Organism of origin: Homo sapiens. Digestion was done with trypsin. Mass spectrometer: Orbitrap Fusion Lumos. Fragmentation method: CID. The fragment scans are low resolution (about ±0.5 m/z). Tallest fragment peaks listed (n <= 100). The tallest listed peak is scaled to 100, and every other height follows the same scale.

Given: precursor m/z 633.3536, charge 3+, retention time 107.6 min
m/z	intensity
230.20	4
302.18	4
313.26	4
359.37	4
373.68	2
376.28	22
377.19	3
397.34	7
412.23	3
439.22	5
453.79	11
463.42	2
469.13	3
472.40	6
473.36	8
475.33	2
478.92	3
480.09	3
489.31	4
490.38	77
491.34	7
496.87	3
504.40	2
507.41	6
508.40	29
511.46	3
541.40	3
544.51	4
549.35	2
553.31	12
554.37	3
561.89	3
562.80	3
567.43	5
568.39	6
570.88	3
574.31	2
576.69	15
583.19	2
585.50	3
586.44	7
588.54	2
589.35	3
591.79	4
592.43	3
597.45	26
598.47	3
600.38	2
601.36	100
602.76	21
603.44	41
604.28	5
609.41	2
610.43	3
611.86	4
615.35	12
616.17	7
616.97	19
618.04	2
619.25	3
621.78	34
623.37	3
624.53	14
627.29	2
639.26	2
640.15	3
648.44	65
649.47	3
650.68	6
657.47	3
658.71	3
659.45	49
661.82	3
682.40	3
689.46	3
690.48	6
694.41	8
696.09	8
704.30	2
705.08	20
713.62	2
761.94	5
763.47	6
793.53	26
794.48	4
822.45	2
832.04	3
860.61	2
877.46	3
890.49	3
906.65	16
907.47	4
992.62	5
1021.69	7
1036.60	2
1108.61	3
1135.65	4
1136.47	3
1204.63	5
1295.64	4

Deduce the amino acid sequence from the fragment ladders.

The precursor at m/z 633.3536 with charge 3+ has a neutral mass of 1897.039 Da.

y series (read from the C-terminus; start 19.018, water plus a proton):
y1 376.28: +357.26 = K(+229.16)
y2 490.38: +114.10 = N
y3 603.44: +113.06 = L/I
y4 763.47: +160.03 = C(+57.02)
y5 877.46: +113.99 = N
y6 992.62: +115.16 = D
y8 1204.63: +212.01 = tentatively D + P, or L/I + V, order unknown
From the last y ion up to MH+: 693.42 = an unread stretch

b ladder, read from the N-terminal end, beginning with a proton (1.007):
b 694.41: +693.40 = an unread stretch
b 793.53: +99.12 = V
b 906.65: +113.12 = L/I
b 1021.69: +115.04 = D
b 1135.65: +113.96 = N
b 1295.64: +159.99 = C(+57.02)
Final b -> MH+ less water: 584.40 = an unread stretch

The steps fix <gap 693.40>VLDNC(+57.02)LNK(+229.16), where a mass stands for residues that they leave open. L stands for leucine or isoleucine, which have the same mass.

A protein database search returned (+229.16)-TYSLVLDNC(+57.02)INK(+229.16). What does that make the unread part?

693.40: (+229.16)-TYSL, 693.390 by calculation
Total: 1897.038 Da calculated, 1897.039 Da from the precursor.

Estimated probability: 99%
Fragment ions: 376.28 [y1] | 377.19 [y1 iso1] | 453.79 [b6²⁺] | 472.40 [y2-H2O] | 473.36 [y2-NH3] | 490.38 [y2] | 491.34 [y2 iso1] | 496.87 [y6²⁺] | 553.31 [y7²⁺ or a3] | 586.44 [y3-NH3] | 602.76 [y8²⁺] | 603.44 [y3] | 604.28 [y3 iso1] | 648.44 [b9²⁺] | 659.45 [y9²⁺] | 694.41 [b4] | 696.09 [b10-H2O²⁺] | 705.08 [b10²⁺] | 763.47 [y4] | 793.53 [b5] | 794.48 [b5 iso1] | 877.46 [y5] | 906.65 [b6] | 907.47 [b6 iso1] | 992.62 [y6] | 1021.69 [b7] | 1135.65 [b8] | 1136.47 [b8 iso1] | 1204.63 [y8] | 1295.64 [b9]